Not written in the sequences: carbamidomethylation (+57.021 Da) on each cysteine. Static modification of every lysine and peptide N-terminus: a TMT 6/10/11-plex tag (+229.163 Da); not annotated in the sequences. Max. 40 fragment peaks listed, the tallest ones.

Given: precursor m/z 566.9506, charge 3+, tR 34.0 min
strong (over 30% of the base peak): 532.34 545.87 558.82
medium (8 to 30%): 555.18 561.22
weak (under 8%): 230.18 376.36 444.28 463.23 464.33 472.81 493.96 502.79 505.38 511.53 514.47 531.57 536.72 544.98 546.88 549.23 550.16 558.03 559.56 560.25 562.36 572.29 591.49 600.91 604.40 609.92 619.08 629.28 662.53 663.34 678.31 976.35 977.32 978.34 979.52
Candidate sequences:
  MQDGSADSSQSK - 0.90
Mods: only the fixed ones
Elemental formula: C62[13C]8H117N17[15N]2O27S
Theoretical neutral mass: 1697.8296 Da
Error: +0.2 ppm
Explained intensity: 44%
Bonds covered: 3 of 11
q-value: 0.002
Species: Mus musculus
Precursor neutral mass: 1697.830 Da
Fragment assignments:
376.36 → y1
463.23 → y2
464.33 → y2 13C
545.87 → b9-H2O(2+)
555.18 → b9(2+)
561.22 → prec-H2O(3+)
591.49 → y3
609.92 → b10-H2O(2+)
619.08 → b10(2+)
662.53 → b11(2+)

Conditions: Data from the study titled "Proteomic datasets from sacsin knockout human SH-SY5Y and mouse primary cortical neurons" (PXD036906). Organism: Mus musculus. The peptides result from digestion with trypsin. Frag. method: CID. Low-resolution MS/MS; allow 0.5 m/z on fragment masses.